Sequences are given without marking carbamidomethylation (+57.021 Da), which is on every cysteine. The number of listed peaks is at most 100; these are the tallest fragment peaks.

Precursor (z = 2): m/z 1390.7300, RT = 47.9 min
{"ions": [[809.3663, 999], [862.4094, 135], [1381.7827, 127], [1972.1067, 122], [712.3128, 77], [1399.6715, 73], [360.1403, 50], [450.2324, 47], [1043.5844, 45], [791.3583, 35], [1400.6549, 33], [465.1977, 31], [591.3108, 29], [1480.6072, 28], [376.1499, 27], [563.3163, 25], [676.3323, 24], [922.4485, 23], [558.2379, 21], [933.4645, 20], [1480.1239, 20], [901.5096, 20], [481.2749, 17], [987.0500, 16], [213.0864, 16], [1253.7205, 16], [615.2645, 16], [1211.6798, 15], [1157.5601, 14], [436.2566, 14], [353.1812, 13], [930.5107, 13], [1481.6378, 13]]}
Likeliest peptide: KPPGTPPPSALPLGAPPPDALPPGPTPED [fairly high, 90%]
Modifications: none
Molecular formula: C128H198N30O39
Mass error: +0.8 ppm
Source protein: Golgi reassembly-stacking protein 1 (GORASP1, Q9BQQ3)
Measured neutral mass: 2779.445 Da
Stretches of unproven order: K1-T5, P6-A10, P12-L13, G14-A15, P16-A20, P25-T26, P27-D29
Identified fragments: PD internal at 213.0864 | PPGT internal at 353.1812 | y3+ at 360.1403 | PLGAP internal at 436.2566 | PPGTP internal at 450.2324 | b5+ at 481.2749 | y5+ at 558.2379 | PPPSAL internal at 563.3163 | PPPDAL internal at 591.3108 | y6+ at 615.2645 | y7+ at 712.3128 | y8-H2O+ at 791.3583 | y8+ at 809.3663 | y9+ at 922.4485 | b10+ at 930.5107 | b11+ at 1043.5844 | b13+ at 1253.7205 | b15+ at 1381.7827 | y14+ at 1399.6715 | b21+ at 1972.1067

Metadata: Species sampled: Homo sapiens. Method used for fragmentation: HCD.